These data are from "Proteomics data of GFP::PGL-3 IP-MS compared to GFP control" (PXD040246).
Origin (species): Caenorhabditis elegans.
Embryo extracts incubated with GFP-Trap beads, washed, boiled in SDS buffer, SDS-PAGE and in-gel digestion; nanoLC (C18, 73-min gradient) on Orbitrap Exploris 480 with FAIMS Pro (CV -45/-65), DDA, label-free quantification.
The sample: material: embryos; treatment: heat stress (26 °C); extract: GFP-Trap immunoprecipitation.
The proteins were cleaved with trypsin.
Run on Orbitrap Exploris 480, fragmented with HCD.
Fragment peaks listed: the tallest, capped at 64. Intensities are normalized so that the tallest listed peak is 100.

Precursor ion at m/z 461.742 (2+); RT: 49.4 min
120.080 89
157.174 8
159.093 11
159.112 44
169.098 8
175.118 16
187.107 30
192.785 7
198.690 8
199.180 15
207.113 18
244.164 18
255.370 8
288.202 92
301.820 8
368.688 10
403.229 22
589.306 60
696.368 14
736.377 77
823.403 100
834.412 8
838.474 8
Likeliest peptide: VSFWDLR
ID confidence: firm
Chemical formula: C44H63N11O11 | Monoisotopic mass: 921.4709 Da | Intensity explained: 82% | Bonds covered: 6 of 6 | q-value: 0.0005 | Source protein: WD_REPEATS_REGION domain-containing protein (sec-31, G5EFY6) | Measured neutral mass: 921.469 Da | Residues the ladder does not order: none
Assignments:
120.080 89 F immonium
157.174 8 ?
159.093 11 W immonium
159.112 44 a(2)
169.098 8 b(2)-H2O
175.118 16 y(1)
187.107 30 b(2)
192.785 7 ?
198.690 8 ?
199.180 15 ?
207.113 18 ?
244.164 18 ?
255.370 8 ?
288.202 92 y(2)
301.820 8 ?
368.688 10 y(5)^2
403.229 22 y(3)
589.306 60 y(4)
696.368 14 ?
736.377 77 y(5)
823.403 100 y(6)
834.412 8 ?
838.474 8 ?